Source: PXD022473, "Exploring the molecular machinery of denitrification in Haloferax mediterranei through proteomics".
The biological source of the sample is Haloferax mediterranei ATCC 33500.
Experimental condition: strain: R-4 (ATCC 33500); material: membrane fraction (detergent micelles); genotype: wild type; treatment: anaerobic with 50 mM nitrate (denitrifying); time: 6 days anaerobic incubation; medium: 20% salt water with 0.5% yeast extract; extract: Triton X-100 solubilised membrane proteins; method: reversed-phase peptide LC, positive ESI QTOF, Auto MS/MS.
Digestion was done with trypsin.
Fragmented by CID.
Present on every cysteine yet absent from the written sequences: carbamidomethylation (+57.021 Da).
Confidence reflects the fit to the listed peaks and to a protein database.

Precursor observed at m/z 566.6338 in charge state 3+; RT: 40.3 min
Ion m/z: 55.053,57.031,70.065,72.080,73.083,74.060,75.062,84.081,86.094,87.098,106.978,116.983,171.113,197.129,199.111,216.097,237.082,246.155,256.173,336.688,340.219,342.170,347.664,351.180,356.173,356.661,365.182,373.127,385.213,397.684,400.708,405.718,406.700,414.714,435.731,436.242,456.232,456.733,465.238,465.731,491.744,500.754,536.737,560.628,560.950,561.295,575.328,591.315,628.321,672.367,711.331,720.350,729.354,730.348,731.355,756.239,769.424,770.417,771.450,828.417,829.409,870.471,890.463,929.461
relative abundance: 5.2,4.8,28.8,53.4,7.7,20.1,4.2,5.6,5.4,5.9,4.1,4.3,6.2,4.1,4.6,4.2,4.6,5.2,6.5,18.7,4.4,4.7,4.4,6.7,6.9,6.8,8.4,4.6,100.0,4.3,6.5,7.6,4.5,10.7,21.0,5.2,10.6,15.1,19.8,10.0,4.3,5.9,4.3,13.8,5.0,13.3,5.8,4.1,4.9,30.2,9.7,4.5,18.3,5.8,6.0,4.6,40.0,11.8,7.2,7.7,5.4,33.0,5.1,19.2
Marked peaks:
246.155,y(2)
672.367,y(6)
336.688,y(6)^2+
769.424,y(7)
870.471,y(8)
435.731,y(8)^2+
256.173,b(2)
385.213,b(3)
729.354,b(6)
365.182,b(6)^2+
828.417,b(7)
414.714,b(7)^2+
929.461,b(8)
465.238,b(8)^2+
711.331,b(6)-H2O
356.173,b(6)-H2O^2+
356.661,b(6)-NH3^2+
456.232,b(8)-H2O^2+
456.733,b(8)-NH3^2+
560.628,parent-H2O^3+
560.950,parent-NH3^3+
216.097,internal NT
70.065,P immonium
72.080,V immonium
74.060,T immonium
86.094,L/I immonium
73.083,V immonium isotope
75.062,T immonium isotope
Sequences that fit:
1. VREENTVTPPSLEAR	99%
Modifications: none
Molecular formula: C71H120N22O26
Calculated mass: 1696.8744 Da
Mass error: +3.0 ppm
Measured neutral mass: 1696.880 Da